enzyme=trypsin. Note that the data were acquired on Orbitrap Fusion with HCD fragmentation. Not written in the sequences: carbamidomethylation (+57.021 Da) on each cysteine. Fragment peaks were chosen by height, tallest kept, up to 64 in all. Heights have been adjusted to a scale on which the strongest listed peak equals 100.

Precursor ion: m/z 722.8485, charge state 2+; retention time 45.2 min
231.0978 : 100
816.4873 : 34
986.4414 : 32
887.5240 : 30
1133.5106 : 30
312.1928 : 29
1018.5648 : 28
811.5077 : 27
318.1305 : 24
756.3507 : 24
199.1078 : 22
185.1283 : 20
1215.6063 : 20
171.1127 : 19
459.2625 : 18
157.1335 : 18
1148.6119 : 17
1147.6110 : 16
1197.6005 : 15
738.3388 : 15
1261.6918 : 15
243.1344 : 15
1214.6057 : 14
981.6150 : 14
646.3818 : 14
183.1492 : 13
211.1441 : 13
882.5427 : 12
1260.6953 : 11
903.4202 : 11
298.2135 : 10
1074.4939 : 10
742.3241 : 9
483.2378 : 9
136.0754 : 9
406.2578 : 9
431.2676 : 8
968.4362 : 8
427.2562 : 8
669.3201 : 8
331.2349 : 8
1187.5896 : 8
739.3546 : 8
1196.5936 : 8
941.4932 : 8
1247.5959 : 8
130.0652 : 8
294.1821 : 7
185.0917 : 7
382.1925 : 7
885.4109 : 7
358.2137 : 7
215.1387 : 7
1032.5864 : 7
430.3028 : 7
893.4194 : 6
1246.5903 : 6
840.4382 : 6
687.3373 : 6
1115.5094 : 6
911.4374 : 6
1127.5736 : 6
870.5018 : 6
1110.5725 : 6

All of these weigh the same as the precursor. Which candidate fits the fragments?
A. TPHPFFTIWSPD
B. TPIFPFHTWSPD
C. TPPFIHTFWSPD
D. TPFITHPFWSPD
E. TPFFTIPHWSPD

Option: B; peptide: TPIFPFHTWSPD. Matches (b and y ions) = 7 for A, 13 for B, 7 for C, 9 for D and 7 for E.

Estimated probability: 99%
What each peak is: 231.0978 -> y2, 986.4414 -> y8, 1133.5106 -> y9, 312.1928 -> b3, 318.1305 -> y3, 756.3507 -> internal PFHTWS, 199.1078 -> b2, 1215.6063 -> b10 M+1, 171.1127 -> a2, 459.2625 -> b4, 1214.6057 -> b10, 742.3241 -> y6, 483.2378 -> internal PFHT, 431.2676 -> a4, 968.4362 -> y8-H2O, 669.3201 -> internal PFHTW, 1196.5936 -> b10-H2O, 941.4932 -> b8, 1247.5959 -> y10 M+1, 294.1821 -> b3-H2O, 358.2137 -> internal PIF, 1246.5903 -> y10, 840.4382 -> b7, 1115.5094 -> y9-H2O, 1127.5736 -> b9